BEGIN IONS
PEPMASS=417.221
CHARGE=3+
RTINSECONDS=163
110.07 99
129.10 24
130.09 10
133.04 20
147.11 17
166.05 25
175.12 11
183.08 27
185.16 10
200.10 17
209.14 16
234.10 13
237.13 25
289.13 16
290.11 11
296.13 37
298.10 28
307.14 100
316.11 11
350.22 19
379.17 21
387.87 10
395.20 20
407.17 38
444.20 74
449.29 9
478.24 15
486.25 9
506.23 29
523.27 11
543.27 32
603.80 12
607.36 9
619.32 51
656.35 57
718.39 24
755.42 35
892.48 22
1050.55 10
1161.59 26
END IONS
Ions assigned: 147.11 y1 +K, 307.14 y2 +C[+57.0215], 444.20 y3 +H, 543.27 y4 +V, 656.35 y5 +L, 755.42 y6 +V, 892.48 y7 +H, 1050.55 y9 +GT, 200.10 b2 +AQ, 129.10 y1-H2O, 130.09 y1-NH3, 289.13 y2-H2O, 290.11 y2-NH3, 1161.59 y10-NH3, 183.08 b2-NH3, 209.14 int(HV-CO), 237.13 int(HV), 296.13 int(GTH), 298.10 int(HC[+57.0215]), 350.22 int(HVL), 395.20 int(GTHV), 449.29 int(HVLV), 110.07 immonium H, 133.04 immonium C(cam)
Putative peptide: AQGTHVLVHC[+57.0215]K
Assignment confidence: very strong
Other contenders: none
Formula: C53H88N18O15S; Theoretical neutral mass: 1248.6397 Da; Bonds covered: 8 of 10; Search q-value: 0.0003

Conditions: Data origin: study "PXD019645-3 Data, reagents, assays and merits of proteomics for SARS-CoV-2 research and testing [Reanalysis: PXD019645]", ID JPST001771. The digestion used trypsin. What were the spectra measured on? Orbitrap Fusion Lumos.